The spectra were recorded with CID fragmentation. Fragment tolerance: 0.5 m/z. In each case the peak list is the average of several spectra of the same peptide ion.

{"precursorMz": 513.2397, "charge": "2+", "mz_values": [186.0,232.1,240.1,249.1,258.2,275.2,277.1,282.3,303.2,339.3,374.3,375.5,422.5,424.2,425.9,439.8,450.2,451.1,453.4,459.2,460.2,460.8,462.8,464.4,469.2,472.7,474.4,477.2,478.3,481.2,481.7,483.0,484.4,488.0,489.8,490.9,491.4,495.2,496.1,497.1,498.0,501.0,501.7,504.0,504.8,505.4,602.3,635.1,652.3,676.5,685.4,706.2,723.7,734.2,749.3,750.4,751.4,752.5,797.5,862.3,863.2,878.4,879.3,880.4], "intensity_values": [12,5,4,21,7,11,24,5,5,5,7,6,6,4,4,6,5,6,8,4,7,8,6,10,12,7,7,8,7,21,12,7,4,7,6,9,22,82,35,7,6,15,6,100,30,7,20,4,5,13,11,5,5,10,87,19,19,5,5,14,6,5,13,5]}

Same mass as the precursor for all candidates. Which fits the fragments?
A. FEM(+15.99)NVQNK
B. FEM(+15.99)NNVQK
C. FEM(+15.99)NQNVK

FEM(+15.99)NNVQK, candidate B. Compare the matched b and y ions: 9 for A, 13 for B and 9 for C.

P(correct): 99%
Annotated peaks: prec-H2O++ (504.0), y6+ (749.3), b2+ (277.1), a2+ (249.1), y5+ (602.3), y6+ M+1 (750.4), b7-NH3+ (862.3), b7+ (879.3), y2+ (275.2), b6-NH3+ (734.2), y2-NH3+ (258.2), y3+ (374.3), b7-NH3+ M+1 (863.2), b5+ (652.3), b7+ M+1 (880.4), y7+ (878.4), b3+ (424.2), b5-NH3+ (635.1)